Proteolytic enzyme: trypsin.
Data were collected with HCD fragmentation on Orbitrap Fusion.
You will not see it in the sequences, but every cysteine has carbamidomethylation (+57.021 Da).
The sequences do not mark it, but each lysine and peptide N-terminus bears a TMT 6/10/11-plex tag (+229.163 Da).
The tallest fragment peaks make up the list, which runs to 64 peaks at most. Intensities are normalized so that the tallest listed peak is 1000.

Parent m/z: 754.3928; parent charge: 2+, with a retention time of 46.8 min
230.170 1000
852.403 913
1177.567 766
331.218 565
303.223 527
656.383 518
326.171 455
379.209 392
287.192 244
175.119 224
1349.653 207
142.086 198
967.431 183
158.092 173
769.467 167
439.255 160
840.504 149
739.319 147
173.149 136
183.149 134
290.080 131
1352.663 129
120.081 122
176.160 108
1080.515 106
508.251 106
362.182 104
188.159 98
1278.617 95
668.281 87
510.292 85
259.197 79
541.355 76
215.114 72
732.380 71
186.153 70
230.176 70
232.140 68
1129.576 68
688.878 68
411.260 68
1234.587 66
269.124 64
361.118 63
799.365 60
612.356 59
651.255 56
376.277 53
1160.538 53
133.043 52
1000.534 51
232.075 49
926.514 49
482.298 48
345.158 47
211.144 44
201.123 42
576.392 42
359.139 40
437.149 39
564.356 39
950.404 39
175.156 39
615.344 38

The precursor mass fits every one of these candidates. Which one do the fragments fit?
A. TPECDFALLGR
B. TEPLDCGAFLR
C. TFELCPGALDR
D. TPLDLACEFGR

D, peptide TPLDLACEFGR. Totals of matched b and y ions: 5 for A, 4 for B, 3 for C and 17 for D.

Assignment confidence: firm, 99%
Fragment assignments: 230.170 intact tag, 852.403 y_7+, 1177.567 y_10+, 331.218 b_1+, 303.223 a_1+, 656.383 b_4+, 326.171 internal PLD, 379.209 y_3+, 175.119 y_1+, 967.431 y_8+, 158.092 y_1-NH3+, 769.467 b_5+, 439.255 internal PLDL, 840.504 b_6+, 739.319 y_6+, 183.149 internal PL-CO, 290.080 internal CE, 120.081 imm F, 1080.515 y_9+, 508.251 y_4+, 362.182 y_3-NH3+, 668.281 y_5+, 510.292 internal PLDLA, 541.355 b_3+, 215.114 y_2-NH3+, 232.140 y_2+, 1129.576 b_8+, 361.118 internal ACE, 651.255 y_5-NH3+, 1160.538 y_10-NH3+, 133.043 imm C(cam), 1000.534 b_7+, 232.075 internal AC, 345.158 internal LAC, 211.144 internal PL, 437.149 internal CEF, 950.404 y_8-NH3+